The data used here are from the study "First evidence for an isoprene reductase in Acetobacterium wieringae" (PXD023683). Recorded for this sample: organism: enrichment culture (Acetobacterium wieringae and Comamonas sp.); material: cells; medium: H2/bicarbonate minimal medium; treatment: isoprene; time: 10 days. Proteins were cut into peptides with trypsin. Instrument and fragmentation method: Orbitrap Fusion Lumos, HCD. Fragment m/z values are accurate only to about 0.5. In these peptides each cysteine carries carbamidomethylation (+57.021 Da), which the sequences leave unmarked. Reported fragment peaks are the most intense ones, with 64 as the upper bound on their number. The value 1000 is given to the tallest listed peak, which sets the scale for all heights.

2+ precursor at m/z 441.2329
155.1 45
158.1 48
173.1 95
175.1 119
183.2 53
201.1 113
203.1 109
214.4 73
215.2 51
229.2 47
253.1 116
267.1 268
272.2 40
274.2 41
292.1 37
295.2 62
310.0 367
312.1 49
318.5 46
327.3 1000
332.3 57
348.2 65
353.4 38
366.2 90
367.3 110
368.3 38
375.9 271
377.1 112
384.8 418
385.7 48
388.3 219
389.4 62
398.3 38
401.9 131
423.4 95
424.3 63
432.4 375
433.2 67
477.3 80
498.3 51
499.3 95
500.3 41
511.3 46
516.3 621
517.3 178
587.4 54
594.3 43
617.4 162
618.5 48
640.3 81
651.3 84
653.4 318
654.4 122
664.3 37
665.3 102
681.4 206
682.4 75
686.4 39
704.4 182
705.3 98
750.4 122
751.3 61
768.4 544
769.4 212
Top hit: LDHQNVR (confidence 99%)
Mods: none
Chemical formula: C36H60N14O12
Calculated monoisotopic mass: 880.4515 Da
Explained intensity: 57%
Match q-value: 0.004
Observed mass: 880.451 Da
Annotated peaks: 175.1 -> y1; 274.2 -> y2; 388.3 -> y3; 516.3 -> y4; 653.4 -> y5; 327.3 -> y5^2+; 768.4 -> y6; 384.8 -> y6^2+; 229.2 -> b2; 366.2 -> b3; 158.1 -> y1-NH3; 498.3 -> y4-H2O; 499.3 -> y4-NH3; 750.4 -> y6-H2O; 348.2 -> b3-H2O; 477.3 -> b4-NH3; 201.1 -> a2; 432.4 -> parent-H2O^2+; 389.4 -> y3 13C; 500.3 -> y4-NH3 13C; 517.3 -> y4 13C; 654.4 -> y5 13C; 769.4 -> y6 13C